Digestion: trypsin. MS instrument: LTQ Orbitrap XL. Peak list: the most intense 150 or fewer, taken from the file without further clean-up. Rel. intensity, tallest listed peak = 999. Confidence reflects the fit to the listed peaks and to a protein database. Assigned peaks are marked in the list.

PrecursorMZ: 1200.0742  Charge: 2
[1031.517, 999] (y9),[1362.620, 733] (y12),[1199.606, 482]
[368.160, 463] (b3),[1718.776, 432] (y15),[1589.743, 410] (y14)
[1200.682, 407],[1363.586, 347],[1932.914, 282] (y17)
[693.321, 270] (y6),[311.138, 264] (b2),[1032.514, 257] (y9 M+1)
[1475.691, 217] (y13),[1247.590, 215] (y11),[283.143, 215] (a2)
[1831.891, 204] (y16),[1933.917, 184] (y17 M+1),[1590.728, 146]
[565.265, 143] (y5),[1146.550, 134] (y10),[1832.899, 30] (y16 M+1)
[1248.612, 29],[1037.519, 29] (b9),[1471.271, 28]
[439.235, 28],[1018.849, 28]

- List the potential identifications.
  YFGVTLENIDTDPLQQEMTGK [0.99]